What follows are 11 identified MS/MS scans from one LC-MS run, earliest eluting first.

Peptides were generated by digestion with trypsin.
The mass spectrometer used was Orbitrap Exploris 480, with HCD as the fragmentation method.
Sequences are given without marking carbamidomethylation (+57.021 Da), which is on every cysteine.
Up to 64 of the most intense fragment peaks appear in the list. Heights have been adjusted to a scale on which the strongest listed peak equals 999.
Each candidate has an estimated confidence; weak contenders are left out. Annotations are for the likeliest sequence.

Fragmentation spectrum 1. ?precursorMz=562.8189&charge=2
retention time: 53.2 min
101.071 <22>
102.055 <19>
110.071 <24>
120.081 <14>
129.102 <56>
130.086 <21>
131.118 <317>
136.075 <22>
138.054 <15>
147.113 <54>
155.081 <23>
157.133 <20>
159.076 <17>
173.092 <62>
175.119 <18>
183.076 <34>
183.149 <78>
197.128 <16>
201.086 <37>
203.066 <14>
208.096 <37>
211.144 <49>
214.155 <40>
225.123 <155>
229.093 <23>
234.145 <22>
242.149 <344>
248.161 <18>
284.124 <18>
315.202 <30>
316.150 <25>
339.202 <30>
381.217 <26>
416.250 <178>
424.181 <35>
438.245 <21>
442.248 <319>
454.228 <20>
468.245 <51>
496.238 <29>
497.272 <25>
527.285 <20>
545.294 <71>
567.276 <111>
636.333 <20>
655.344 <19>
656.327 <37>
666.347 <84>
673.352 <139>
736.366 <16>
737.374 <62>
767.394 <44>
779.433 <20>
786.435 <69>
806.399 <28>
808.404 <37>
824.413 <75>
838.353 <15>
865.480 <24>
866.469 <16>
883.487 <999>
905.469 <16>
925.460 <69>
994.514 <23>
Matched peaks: 147.113 (y1 +K), 248.161 (y2 +T), 416.250 (y4 +PA), 545.294 (y5 +E), 673.352 (y6 +Q), 786.435 (y7 +L), 883.487 (y8 +P), 442.248 (y8^2), 242.149 (b2 +LQ), 339.202 (b3 +P), 129.102 (y1-18), 130.086 (y1-17), 527.285 (y5-18), 655.344 (y6-18), 656.327 (y6-17), 865.480 (y8-18), 866.469 (y8-17), 994.514 (y9-17), 497.272 (y9-18^2), 225.123 (b2-17), 214.155 (a2), 155.081 (internal-AT-18), 173.092 (internal-AT), 183.149 (internal-PL-28), 211.144 (internal-PL), 468.245 (internal-PLQE), 636.333 (internal-PLQEPA), 101.071 (imm(Q)), 102.055 (imm(E))
Leading candidate: LQPLQEPATK (0.99)
Elemental formula: C50H85N13O16
Precursor mass error: -0.4 ppm
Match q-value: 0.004
Neutral mass: 1123.623 Da
Apparently also in the isolation window: EATGTVADFSK [z=2] - 201.086 (b2), 234.145 (y2), 496.238 (y4), 567.276 (y5), 666.347 (y6), 767.394 (y7), 824.413 (y8), 925.460 (y9)

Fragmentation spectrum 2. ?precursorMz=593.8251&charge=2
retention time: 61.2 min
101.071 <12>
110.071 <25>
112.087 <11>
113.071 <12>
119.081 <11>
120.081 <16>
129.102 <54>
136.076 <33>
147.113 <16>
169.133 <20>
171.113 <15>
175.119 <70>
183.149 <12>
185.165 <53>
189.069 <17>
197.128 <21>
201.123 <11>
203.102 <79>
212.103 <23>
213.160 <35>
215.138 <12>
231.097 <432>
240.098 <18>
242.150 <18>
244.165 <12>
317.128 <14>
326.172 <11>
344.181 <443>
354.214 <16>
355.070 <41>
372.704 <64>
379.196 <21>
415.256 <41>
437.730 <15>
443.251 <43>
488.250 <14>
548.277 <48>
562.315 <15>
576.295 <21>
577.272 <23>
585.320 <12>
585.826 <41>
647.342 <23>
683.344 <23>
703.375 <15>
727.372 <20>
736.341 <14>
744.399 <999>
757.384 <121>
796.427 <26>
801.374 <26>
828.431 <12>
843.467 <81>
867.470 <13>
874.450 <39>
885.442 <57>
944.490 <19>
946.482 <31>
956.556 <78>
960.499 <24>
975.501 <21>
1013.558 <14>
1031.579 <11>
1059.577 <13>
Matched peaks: 175.119 (y1 +R), 548.277 (y5), 647.342 (y6 +V), 744.399 (y7 +P), 372.704 (y7^2), 843.467 (y8 +V), 956.556 (y9 +L), 231.097 (b2 +TE), 344.181 (b3 +L), 443.251 (b4 +V), 727.372 (y7-17), 326.172 (b3-18), 203.102 (a2), 415.256 (a4), 169.133 (internal-VP-28), 185.165 (internal-LV-28), 197.128 (internal-VP), 201.123 (internal-VT), 213.160 (internal-LV), 112.087 (imm(R-17))
Leading candidate: TELVPVTSANR (0.99)
Elemental formula: C50H87N15O18
Precursor mass error: +0.2 ppm
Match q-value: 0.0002
Neutral mass: 1185.636 Da
Apparently also in the isolation window: SNEKDINLALDAAHAAK [z=3] - 147.113 (y1), 683.344 (y7), 796.427 (y8), 801.374 (b7), 867.470 (y9)

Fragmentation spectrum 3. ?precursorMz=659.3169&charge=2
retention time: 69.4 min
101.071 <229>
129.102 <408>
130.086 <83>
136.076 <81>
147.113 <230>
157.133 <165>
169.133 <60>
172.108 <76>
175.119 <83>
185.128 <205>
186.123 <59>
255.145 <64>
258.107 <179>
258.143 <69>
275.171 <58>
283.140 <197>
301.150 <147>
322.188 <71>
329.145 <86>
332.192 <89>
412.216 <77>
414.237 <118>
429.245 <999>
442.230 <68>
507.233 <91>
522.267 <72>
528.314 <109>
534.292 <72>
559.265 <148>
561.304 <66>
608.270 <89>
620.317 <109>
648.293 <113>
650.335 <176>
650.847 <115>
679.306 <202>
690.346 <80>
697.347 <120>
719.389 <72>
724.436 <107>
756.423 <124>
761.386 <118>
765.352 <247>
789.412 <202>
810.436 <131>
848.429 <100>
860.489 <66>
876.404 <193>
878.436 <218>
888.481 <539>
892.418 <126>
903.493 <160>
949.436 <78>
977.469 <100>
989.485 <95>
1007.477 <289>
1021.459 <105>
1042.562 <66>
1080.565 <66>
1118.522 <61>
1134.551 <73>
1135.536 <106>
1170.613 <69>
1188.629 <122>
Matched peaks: 175.119 (y1 +R), 648.293 (y6), 761.386 (y7 +I), 876.404 (y8 +D), 989.485 (y9 +L), 258.107 (b3 +AAD), 329.145 (b4 +A), 442.230 (b5 +L)
Leading candidate: AADALDIADGETR (0.90)
Elemental formula: C53H88N16O23
Precursor mass error: -1.2 ppm
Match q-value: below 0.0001
Neutral mass: 1316.619 Da
Apparently also in the isolation window: KGDLFEVVPGQK [z=2] - 147.113 (y1), 186.123 (b2), 275.171 (y2), 301.150 (b3), 332.192 (y3), 414.237 (b4), 429.245 (y4), 528.314 (y5), 561.304 (b5), 690.346 (b6), 756.423 (y7), 789.412 (b7), 888.481 (b8), 903.493 (y8), 1042.562 (b10), 1170.613 (b11), 1188.629 (y11)

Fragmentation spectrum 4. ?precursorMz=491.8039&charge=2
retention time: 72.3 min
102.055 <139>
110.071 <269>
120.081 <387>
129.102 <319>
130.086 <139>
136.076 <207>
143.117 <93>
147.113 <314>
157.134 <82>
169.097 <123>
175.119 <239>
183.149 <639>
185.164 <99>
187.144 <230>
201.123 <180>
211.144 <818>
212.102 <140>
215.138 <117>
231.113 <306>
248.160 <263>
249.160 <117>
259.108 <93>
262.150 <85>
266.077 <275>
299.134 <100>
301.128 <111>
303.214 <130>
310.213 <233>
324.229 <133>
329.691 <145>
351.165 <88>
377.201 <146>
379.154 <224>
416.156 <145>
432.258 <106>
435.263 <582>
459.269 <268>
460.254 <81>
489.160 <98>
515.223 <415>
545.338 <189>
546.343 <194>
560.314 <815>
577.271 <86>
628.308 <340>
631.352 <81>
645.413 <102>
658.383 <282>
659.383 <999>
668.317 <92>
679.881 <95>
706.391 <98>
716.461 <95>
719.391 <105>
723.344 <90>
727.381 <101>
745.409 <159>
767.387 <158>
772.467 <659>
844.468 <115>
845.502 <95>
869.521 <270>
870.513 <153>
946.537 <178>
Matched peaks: 175.119 (y1 +R), 459.269 (y5), 560.314 (y6 +T), 659.383 (y7 +V), 772.467 (y8 +L), 869.521 (y9 +P), 435.263 (y9^2), 211.144 (b2 +IP), 324.229 (b3 +L), 183.149 (a2), 310.213 (internal-PLV)
Leading candidate: IPLVTGAVGR (0.99)
Elemental formula: C44H79N13O12
Precursor mass error: -3.9 ppm
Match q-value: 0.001
Neutral mass: 981.593 Da
Apparently also in the isolation window: HYDVIVSPAITEK [z=3] - 147.113 (y1), 301.128 (b2), 377.201 (y3), 416.156 (b3), 515.223 (b4), 628.308 (b5), 727.381 (b6), 745.409 (y7)

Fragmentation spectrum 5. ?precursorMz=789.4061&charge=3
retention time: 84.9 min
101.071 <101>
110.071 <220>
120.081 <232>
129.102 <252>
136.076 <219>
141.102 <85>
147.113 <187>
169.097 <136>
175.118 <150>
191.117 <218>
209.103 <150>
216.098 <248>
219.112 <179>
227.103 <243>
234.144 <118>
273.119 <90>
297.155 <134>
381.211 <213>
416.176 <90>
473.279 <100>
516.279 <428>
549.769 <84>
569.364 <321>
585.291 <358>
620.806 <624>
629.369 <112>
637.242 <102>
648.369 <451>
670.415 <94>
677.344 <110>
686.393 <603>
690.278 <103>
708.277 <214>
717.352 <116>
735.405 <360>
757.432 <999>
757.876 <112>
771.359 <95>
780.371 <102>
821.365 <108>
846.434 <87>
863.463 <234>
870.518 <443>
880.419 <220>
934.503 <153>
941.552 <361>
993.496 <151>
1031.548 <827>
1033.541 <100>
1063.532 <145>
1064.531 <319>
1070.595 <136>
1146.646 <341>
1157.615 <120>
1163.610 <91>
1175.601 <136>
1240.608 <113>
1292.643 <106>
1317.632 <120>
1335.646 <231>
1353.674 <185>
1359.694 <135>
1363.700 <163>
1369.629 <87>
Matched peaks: 147.113 (y1 +K), 234.144 (y2 +S), 381.211 (y3 +F), 648.369 (y6 +PGI), 735.405 (y7 +S), 863.463 (y8 +Q), 934.503 (y9 +A), 1031.548 (y10 +P), 516.279 (y10^2), 1175.601 (y12 +GS), 569.364 (b5), 670.415 (b6 +T), 1063.532 (b9 +YDD), 1335.646 (b12 +QGS), 993.496 (b19^2), 129.102 (y1-18), 846.434 (y8-17), 1317.632 (b12-18), 273.119 (internal-QGS), 297.155 (internal-PAQ), 101.071 (imm(Q)), 120.081 (imm(F)), 136.076 (imm(Y))
Leading candidate: KVELVTYDDQGSPAQSPGIFSK (0.90)
Elemental formula: C105H164N26O36
Precursor mass error: +6.9 ppm
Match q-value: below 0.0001
Neutral mass: 2365.196 Da
Apparently also in the isolation window: AFSDSEAIAGGVNLAR [z=2] - 175.118 (y1), 219.112 (b2), 473.279 (y4), 629.369 (y6), 637.242 (b6), 686.393 (y7), 757.432 (y8), 821.365 (b8), 870.518 (y9), 941.552 (y10), 1070.595 (y11), 1359.694 (y14)

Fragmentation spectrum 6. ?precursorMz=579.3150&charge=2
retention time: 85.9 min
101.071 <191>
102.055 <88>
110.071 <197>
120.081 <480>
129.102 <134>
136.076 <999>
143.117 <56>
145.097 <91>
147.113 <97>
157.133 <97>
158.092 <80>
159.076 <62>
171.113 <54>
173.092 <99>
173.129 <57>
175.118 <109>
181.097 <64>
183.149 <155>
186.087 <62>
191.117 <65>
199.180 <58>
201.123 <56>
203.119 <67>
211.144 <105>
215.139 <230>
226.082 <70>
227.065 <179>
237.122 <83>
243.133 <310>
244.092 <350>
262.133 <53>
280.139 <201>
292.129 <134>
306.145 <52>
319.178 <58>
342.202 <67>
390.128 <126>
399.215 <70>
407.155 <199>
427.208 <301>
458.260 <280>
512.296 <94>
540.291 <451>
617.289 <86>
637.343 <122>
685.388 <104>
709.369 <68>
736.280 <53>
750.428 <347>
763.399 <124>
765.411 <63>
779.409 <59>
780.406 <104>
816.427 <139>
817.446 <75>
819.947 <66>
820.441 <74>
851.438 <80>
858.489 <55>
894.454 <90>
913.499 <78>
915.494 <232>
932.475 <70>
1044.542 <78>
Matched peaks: 147.113 (y1 +K), 458.260 (y4 +PVD), 685.388 (y6 +NI), 816.427 (y7 +M), 915.494 (y8 +V), 1044.542 (y9 +E), 243.133 (b2 +IE), 342.202 (b3 +V), 129.102 (y1-18), 779.409 (b7-18), 215.139 (a2), 102.055 (imm(E))
Leading candidate: IEVMNIPVDK (0.99)
Elemental formula: C51H88N12O16S
Precursor mass error: -0.6 ppm
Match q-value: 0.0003
Neutral mass: 1156.615 Da

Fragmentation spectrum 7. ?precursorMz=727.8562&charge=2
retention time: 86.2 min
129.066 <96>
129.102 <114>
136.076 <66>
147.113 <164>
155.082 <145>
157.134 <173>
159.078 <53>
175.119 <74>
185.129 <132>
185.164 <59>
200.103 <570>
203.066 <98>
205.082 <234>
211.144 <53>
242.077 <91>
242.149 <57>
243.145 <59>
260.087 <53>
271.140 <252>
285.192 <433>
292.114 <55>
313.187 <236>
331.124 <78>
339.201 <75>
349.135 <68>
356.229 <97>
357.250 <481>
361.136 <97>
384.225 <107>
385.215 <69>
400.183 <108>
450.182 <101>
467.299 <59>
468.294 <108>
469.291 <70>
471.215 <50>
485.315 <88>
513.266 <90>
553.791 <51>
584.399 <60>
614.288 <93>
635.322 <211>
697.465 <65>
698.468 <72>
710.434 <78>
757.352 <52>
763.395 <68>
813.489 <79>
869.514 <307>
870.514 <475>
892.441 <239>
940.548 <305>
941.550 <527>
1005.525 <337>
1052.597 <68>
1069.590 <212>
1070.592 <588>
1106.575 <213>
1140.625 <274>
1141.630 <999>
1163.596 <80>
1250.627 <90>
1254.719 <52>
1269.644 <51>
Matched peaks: 205.082 (y2 +DA), 292.114 (y3 +S), 349.135 (y4 +G), 450.182 (y5 +T), 763.395 (b7), 892.441 (b8 +E), 1005.525 (b9 +L), 1106.575 (b10 +T), 553.791 (b10^2), 1163.596 (b11 +G), 1250.627 (b12 +S), 331.124 (y4-18)
Leading candidate: KGLSTFEELTGSDA (0.90)
Elemental formula: C62H99N15O25
Precursor mass error: +2.9 ppm
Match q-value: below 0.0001
Neutral mass: 1453.698 Da
Apparently also in the isolation window: AGAIAEAGDIVQPLK [z=2] - 129.066 (b2), 147.113 (y1), 200.103 (b3), 313.187 (b4), 357.250 (y3), 384.225 (b5), 513.266 (b6), 697.465 (y6), 869.514 (y8), 940.548 (y9), 1069.590 (y10), 1140.625 (y11)

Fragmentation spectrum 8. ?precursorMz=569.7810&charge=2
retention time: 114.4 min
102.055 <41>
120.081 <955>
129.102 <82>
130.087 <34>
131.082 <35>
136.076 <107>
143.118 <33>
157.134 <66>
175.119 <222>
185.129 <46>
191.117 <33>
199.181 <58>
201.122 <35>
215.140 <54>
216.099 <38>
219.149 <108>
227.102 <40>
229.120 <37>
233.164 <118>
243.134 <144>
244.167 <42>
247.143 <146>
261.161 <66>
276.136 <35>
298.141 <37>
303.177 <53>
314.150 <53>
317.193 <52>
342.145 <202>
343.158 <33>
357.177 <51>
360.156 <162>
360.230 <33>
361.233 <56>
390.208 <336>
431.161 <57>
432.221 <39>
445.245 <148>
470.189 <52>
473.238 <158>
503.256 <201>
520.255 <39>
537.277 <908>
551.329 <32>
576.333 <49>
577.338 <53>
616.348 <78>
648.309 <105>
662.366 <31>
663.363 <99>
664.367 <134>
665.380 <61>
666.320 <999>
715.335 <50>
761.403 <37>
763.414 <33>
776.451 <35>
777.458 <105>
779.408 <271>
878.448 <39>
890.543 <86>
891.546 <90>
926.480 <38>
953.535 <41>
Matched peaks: 175.119 (y1 +R), 303.177 (y2 +Q), 390.208 (y3 +S), 537.277 (y4 +F), 666.320 (y5 +E), 779.408 (y6 +L), 926.480 (y7 +F), 360.156 (b3 +(-17.03)-QTF), 473.238 (b4 +L), 520.255 (y4-17), 648.309 (y5-18), 761.403 (y6-18), 342.145 (b3-18), 445.245 (a4), 215.140 (internal-LE-28), 216.099 (internal-SQ), 233.164 (internal-FL-28), 243.134 (internal-LE), 261.161 (internal-FL), 102.055 (imm(E)), 120.081 (imm(F))
Leading candidate: (-17.03)-QTFLEFSQR (0.99)
Elemental formula: C52H75N13O16
Precursor mass error: +1.7 ppm
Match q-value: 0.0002
Neutral mass: 1137.547 Da

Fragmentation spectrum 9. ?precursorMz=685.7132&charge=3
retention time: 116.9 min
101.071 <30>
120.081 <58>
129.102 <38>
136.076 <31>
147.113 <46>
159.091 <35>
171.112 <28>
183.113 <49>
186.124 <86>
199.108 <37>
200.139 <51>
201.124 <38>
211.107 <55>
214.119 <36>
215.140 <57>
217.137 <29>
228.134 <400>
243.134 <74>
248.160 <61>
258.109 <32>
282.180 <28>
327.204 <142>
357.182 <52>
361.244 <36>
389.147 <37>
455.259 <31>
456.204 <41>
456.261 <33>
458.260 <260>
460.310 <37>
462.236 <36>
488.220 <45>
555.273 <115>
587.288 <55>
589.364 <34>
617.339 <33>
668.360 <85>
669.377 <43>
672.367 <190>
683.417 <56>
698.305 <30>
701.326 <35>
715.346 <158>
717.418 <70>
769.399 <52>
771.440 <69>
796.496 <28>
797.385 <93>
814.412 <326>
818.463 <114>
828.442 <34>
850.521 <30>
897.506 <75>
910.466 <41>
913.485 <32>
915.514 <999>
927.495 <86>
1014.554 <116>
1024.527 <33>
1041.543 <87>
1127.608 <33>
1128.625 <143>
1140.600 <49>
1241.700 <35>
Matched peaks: 147.113 (y1 +K), 248.160 (y2 +T), 361.244 (y3 +I), 460.310 (y4 +V), 589.364 (y5 +E), 717.418 (y6 +Q), 818.463 (y7 +T), 915.514 (y8 +P), 458.260 (y8^2), 1128.625 (y10 +NV), 1241.700 (y11 +L), 228.134 (b2 +LN), 327.204 (b3 +V), 587.288 (b5 +ME), 715.346 (b6 +Q), 814.412 (b7 +V), 927.495 (b8 +L), 1041.543 (b9 +N), 1140.600 (b10 +V), 129.102 (y1-18), 897.506 (y8-18), 211.107 (b2-17), 797.385 (b7-17), 910.466 (b8-17), 200.139 (a2), 171.112 (internal-PT-28), 186.124 (internal-NV-28), 199.108 (internal-PT), 214.119 (internal-NV), 215.140 (internal-IT), 258.109 (internal-EQ), 389.147 (internal-MEQ), 455.259 (internal-QVLN), 488.220 (internal-VMEQ), 668.360 (internal-PTQEVI), 101.071 (imm(Q))
Leading candidate: LNVMEQVLNVPTQEVITK (0.99)
Elemental formula: C90H155N23O29S
Precursor mass error: +4.7 ppm
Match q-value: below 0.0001
Neutral mass: 2054.118 Da

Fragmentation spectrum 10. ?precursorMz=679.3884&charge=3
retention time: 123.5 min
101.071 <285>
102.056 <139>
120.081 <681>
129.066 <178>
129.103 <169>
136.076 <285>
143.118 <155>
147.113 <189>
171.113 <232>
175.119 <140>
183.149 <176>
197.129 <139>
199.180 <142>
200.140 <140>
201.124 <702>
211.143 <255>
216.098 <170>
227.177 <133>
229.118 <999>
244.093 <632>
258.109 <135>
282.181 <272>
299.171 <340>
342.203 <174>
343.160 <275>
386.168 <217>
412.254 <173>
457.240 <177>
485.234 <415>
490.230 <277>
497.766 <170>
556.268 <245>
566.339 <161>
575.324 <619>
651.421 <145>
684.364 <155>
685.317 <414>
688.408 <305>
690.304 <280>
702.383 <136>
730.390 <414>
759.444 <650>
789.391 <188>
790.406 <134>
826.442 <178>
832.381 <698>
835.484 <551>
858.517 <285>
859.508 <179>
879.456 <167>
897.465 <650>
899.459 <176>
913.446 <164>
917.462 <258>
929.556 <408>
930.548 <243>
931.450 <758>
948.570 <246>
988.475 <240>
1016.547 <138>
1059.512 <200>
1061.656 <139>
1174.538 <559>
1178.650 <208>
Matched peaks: 147.113 (y1 +K), 575.324 (y5), 688.408 (y6 +L), 759.444 (y7 +A), 858.517 (y8 +V), 929.556 (y9 +A), 826.442 (b9), 897.465 (b10 +A), 1178.650 (b13 +PLA), 129.103 (y1-18), 879.456 (b10-18), 102.056 (imm(E))
Leading candidate: GPASVTELAAPLAVALPTVMK (0.90)
Elemental formula: C92H158N22O27S
Precursor mass error: +2.3 ppm
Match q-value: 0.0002
Neutral mass: 2035.143 Da

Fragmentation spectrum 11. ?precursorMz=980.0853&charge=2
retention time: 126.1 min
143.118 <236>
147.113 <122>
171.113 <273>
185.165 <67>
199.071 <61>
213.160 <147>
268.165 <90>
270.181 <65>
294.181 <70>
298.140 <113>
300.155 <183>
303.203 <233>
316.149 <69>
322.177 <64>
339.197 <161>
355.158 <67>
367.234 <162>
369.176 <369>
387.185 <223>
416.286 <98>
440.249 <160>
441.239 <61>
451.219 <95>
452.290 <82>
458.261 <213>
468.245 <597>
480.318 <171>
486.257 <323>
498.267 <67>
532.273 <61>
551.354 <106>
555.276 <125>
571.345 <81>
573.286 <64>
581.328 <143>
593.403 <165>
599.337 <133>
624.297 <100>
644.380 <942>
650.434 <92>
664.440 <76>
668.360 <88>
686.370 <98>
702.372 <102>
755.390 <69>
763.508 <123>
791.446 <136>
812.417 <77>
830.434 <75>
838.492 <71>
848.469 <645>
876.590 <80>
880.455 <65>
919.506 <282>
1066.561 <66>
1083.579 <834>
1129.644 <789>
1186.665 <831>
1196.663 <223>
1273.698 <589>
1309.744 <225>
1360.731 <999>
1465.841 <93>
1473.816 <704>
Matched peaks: 147.113 (y1 +K), 532.273 (y5), 702.372 (y7 +GL), 1083.579 (y11), 1196.663 (y12 +L), 1309.744 (y13 +L), 1465.841 (y15 +GV), 838.492 (y17^2 +PL), 213.160 (b2 +VL), 551.354 (b6), 763.508 (b8 +VL), 876.590 (b9 +L), 1066.561 (y11-17), 185.165 (a2)
Leading candidate: VLAPLGVLLPNGLGLNVDGK (0.95)
Elemental formula: C90H155N23O25
Precursor mass error: -0.2 ppm
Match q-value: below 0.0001
Neutral mass: 1958.156 Da
Apparently also in the isolation window: GIESVLSSGPLAGFPMLGVK [z=2] - 171.113 (b2), 300.155 (b3), 303.203 (y3), 387.185 (b4), 416.286 (y4), 486.257 (b5), 599.337 (b6), 644.380 (y6), 686.370 (b7), 791.446 (y7), 848.469 (y8), 919.506 (y9), 1129.644 (y11), 1186.665 (y12), 1273.698 (y13), 1360.731 (y14), 1473.816 (y15)